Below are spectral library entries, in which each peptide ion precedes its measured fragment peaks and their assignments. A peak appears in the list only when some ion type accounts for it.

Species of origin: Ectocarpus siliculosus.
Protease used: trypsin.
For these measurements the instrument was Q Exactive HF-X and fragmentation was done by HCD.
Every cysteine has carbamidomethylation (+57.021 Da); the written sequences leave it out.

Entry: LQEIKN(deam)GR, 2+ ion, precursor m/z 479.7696
84.082 19 immonium K-NH3
86.097 100 immonium L/I
175.119 28 y1
225.123 22 b2-NH3
232.141 84 y2
242.150 62 b2
347.168 62 y3
350.192 14 y6-H2O(2+)
371.193 29 b3
414.223 31 y7-H2O(2+)
414.715 56 y7-NH3(2+)
423.228 32 y7(2+)
475.262 25 y4
588.346 30 y5
717.390 63 y6
Confidence: 0.85
Next best: LQELKN(deam)GR	0.10

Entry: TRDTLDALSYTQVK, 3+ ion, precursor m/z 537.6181
129.102 30 y1-H2O
130.087 10 y1-NH3
136.076 34 immonium Y
147.113 16 y1
201.123 7 internal LS
223.108 19 internal SY-CO
230.114 14 internal TQ
246.181 13 y2
251.103 11 internal SY
357.214 8 y3-NH3
374.244 11 y3
474.231 21 b4
475.290 35 y4
480.205 8 internal SYTQ
587.314 13 b5
638.352 34 y5
702.342 94 b6
725.383 88 y6
745.383 8 a7
773.379 100 b7
838.467 11 y7
886.463 12 b8
Confidence: 0.99

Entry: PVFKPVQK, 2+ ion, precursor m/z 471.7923
70.066 71 immonium P
72.082 11 immonium V
84.081 21 immonium K-NH3
120.081 8 immonium F
129.103 47 y1-H2O
130.087 13 y1-NH3
147.113 21 y1
169.134 100 a2
197.129 52 b2
257.161 11 y2-H2O
258.145 16 y2-NH3
275.172 19 y2
276.171 14 b5-H2O(2+)
325.187 15 internal PVQ
344.197 7 b3
374.242 5 y3
423.270 6 y7(2+)
454.265 6 y4-NH3
599.389 8 y5
746.456 24 y6
845.523 6 y7
Confidence: 0.99